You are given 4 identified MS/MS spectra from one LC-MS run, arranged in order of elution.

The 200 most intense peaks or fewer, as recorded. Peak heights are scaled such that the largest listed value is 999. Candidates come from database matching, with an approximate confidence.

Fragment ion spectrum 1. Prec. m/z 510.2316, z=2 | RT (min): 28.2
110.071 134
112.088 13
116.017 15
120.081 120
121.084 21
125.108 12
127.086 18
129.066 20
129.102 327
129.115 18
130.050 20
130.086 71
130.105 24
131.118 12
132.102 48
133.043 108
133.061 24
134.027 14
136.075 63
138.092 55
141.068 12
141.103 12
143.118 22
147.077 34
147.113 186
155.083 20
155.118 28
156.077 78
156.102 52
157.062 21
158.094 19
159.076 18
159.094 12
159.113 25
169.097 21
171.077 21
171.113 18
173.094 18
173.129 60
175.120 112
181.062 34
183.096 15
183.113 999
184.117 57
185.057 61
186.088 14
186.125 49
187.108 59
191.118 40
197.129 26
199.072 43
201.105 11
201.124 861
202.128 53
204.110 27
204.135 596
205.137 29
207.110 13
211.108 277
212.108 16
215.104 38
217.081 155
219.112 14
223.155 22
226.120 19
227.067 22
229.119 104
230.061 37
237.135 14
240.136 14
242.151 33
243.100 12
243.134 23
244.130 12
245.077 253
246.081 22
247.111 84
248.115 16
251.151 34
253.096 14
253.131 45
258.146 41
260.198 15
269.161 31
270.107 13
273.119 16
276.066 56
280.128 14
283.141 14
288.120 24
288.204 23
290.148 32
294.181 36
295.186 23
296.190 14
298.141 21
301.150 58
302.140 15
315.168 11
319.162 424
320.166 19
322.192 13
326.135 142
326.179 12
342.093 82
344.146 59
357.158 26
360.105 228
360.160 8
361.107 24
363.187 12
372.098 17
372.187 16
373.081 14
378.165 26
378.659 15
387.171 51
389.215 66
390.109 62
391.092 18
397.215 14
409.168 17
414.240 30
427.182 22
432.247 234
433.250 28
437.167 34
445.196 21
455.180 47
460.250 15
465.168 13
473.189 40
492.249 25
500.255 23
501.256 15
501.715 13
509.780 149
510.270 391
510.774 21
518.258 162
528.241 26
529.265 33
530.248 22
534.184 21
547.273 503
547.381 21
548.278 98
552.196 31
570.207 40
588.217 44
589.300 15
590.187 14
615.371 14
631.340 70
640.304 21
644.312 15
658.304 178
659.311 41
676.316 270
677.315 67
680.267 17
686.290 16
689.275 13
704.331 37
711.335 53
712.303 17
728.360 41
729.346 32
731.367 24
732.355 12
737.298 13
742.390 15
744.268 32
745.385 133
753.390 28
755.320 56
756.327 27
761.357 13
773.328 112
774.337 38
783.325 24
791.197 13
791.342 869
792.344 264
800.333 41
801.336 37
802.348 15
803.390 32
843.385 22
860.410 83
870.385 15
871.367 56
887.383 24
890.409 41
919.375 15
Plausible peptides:
#1 EVDEDLDGK (prob. 99%)
Theoretical neutral mass: 1018.4455 Da
Protein: EF-hand domain family, member D2 (efhd2, Q1LVD7)
Location: 132-140
Species: Danio rerio
Precursor neutral mass: 1018.449 Da
Order not shown by the fragments: none
Assignments: 129.102 is y1-18 | 130.086 is y1-17 | 147.113 is y1 | 186.125 is y2-18 | 187.108 is y2-17 | 201.124 is a2 | 202.128 is a2 iso1 | 204.135 is y2 | 205.137 is y2 iso1 | 211.108 is b2-18 | 212.108 is b2-18 iso1 | 215.104 is int. VD | 217.081 is int. DE-28 | 227.067 is int. DE-18 | 229.119 is b2 | 245.077 is int. DE | 246.081 is int. DE iso1 | 301.150 is y3-18 | 319.162 is y3 | 320.166 is y3 iso1 | 326.135 is b3-18 | 342.093 is int. DED-18 | 344.146 is b3 | 360.105 is int. DED | 361.107 is int. DED iso1 | 387.171 is y7-18^2 | 414.240 is y4-18 | 432.247 is y4 | 433.250 is y4 iso1 | 445.196 is a4 | 455.180 is b4-18 | 473.189 is b4 | 501.715 is parent-17^2 | 529.265 is y5-18 | 530.248 is y5-17 | 547.273 is y5 | 548.278 is y5 iso1 | 570.207 is b5-18 | 588.217 is b5 | 658.304 is y6-18 | 659.311 is y6-18 iso1 | 676.316 is y6 | 677.315 is y6 iso1 | 773.328 is y7-18 | 774.337 is y7-18 iso1 | 791.342 is y7 | 792.344 is y7 iso1 | 890.409 is y8

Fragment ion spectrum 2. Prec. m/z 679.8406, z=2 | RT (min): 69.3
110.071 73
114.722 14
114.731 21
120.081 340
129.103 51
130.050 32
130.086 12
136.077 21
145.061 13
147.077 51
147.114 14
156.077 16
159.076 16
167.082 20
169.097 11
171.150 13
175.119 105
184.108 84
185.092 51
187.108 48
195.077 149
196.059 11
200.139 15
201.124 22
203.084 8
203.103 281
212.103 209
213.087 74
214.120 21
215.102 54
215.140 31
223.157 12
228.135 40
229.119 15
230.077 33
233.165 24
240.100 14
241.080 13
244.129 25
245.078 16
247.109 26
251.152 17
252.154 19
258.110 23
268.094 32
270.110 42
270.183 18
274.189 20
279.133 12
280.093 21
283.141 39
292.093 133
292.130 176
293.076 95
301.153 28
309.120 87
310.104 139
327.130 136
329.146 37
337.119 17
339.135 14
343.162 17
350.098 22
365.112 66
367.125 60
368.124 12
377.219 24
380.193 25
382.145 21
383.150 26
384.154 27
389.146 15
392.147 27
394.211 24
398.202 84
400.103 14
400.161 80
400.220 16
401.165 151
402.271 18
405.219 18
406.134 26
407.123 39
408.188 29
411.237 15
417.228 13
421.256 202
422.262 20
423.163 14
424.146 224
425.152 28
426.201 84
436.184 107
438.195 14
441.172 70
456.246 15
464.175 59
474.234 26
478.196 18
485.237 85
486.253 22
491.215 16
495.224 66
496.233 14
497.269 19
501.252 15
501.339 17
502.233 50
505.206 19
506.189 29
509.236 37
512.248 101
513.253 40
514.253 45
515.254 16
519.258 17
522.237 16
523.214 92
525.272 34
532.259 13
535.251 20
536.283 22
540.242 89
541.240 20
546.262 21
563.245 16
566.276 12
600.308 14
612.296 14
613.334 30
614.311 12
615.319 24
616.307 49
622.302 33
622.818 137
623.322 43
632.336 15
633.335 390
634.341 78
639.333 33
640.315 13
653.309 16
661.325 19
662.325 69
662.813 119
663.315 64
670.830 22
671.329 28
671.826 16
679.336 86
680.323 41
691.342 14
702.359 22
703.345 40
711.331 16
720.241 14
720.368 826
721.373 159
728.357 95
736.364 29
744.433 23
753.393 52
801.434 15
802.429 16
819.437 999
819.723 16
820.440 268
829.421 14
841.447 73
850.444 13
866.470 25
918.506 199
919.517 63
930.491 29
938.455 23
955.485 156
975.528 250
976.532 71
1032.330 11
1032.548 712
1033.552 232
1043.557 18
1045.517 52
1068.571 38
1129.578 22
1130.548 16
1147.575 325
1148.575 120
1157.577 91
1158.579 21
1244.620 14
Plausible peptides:
#1 NPDGGVVSPDFVR (prob. 99%)
Theoretical neutral mass: 1357.6626 Da
Protein: Sarcosine dehydrogenase, mitochondrial isoform X1 (sardh, A0AC58GJ37)
Location: 869-881
Species: Danio rerio
Precursor neutral mass: 1357.667 Da
Order not shown by the fragments: none
Assignments: 120.081 is immonium F | 167.082 is int. SP-18 | 169.097 is int. VS-18 | 175.119 is y1 | 184.108 is a2 | 185.092 is int. SP | 187.108 is int. VS | 195.077 is b2-17 | 212.103 is b2 | 213.087 is int. PD | 214.120 is int. GGV | 230.077 is int. DGG | 270.110 is int. PDG | 274.189 is y2 | 309.120 is b3-18 | 310.104 is b3-17 | 327.130 is b3 | 329.146 is int. DGGV | 367.125 is b4-17 | 384.154 is b4 | 421.256 is y3 | 422.262 is y3 iso1 | 423.163 is b5-18 | 424.146 is b5-17 | 425.152 is b5-17 iso1 | 426.201 is int. PDGGV | 441.172 is b5 | 512.248 is a6 | 513.253 is a6 iso1 | 519.258 is y4-17 | 522.237 is b6-18 | 523.214 is b6-17 | 536.283 is y4 | 540.242 is b6 | 614.311 is y12-17^2 | 616.307 is y5-17 | 622.818 is y12^2 | 623.322 is y12^2 iso1 | 633.335 is y5 | 634.341 is y5 iso1 | 670.830 is parent-18^2 | 671.329 is parent-17^2 | 671.826 is parent-17^2 iso1 | 702.359 is y6-18 | 703.345 is y6-17 | 720.368 is y6 | 721.373 is y6 iso1 | 819.437 is y7 | 820.440 is y7 iso1 | 918.506 is y8 | 919.517 is y8 iso1 | 975.528 is y9 | 976.532 is y9 iso1 | 1032.548 is y10 | 1033.552 is y10 iso1 | 1130.548 is y11-17 | 1147.575 is y11 | 1148.575 is y11 iso1 | 1244.620 is y12

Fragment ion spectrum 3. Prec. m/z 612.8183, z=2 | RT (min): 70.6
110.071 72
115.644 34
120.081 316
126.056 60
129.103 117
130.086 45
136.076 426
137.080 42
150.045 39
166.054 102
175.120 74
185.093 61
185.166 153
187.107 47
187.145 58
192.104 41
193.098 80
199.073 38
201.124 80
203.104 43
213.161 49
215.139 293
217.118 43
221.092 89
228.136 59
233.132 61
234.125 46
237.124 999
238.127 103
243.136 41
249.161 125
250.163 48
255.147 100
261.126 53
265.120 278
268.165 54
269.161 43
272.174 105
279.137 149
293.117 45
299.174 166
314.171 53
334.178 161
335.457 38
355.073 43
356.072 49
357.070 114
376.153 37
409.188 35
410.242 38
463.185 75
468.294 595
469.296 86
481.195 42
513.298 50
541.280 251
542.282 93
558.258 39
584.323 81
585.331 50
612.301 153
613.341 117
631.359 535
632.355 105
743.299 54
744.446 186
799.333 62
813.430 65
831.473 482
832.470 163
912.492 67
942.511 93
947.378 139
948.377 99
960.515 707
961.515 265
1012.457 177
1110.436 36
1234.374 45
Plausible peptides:
#1 TYESLYPVPR (prob. 99%)
Theoretical neutral mass: 1223.6186 Da
Protein: UPF0462 protein C4orf33 homolog (zgc:77739, Q6P2T7)
Location: 145-154
Species: Danio rerio
Precursor neutral mass: 1223.622 Da
Order not shown by the fragments: T1-Y2, P7-V8
Assignments: 136.076 is immonium Y | 137.080 is immonium Y iso1 | 175.120 is y1 | 201.124 is int. SL | 237.124 is a2 | 238.127 is a2 iso1 | 255.147 is y2-17 | 261.126 is int. YP | 265.120 is b2 | 272.174 is y2 | 293.117 is int. YE | 376.153 is b3-18 | 463.185 is b4-18 | 468.294 is y4 | 469.296 is y4 iso1 | 481.195 is b4 | 631.359 is y5 | 744.446 is y6 | 831.473 is y7 | 832.470 is y7 iso1 | 942.511 is y8-18 | 960.515 is y8 | 961.515 is y8 iso1

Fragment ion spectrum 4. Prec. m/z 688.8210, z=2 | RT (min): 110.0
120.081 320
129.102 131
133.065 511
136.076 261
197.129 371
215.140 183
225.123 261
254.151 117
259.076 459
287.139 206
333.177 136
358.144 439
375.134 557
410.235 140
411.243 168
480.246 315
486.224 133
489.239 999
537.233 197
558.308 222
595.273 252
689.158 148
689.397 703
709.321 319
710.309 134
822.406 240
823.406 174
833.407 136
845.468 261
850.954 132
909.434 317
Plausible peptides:
#1 [Gln->pyro-Glu]-QLENSLNDFGEK (prob. 99%)
Theoretical neutral mass: 1375.6256 Da
Protein: threonine--tRNA ligase (tars1, A8KC60)
Location: 513-524
Species: Danio rerio
Precursor neutral mass: 1375.627 Da
Order not shown by the fragments: Q1-L2, E3-N4, G10-K12
Assignments: 120.081 is immonium F | 129.102 is y1-18 | 197.129 is a2 | 225.123 is b2 | 333.177 is y3 | 480.246 is y4 | 537.233 is b5-18 | 595.273 is y5 | 709.321 is y6 | 822.406 is y7 | 823.406 is y7 iso1 | 909.434 is y8

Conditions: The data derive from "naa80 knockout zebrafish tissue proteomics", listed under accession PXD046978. Material from Danio rerio was analysed. Zebrafish carrying CRISPR knockout alleles of naa80, the actin N-terminal acetyltransferase, were used to test whether Naa80 acetylates actins in vivo. Skeletal muscle, heart and gut from wild-type, heterozygous and homozygous (two allele) adult fish were analysed by shotgun proteomics to read actin N-terminal acetylation status. Recorded for this sample: material: gut; genotype: wild type. Digestion was done with trypsin. Instrument: Orbitrap Exploris 480, HCD.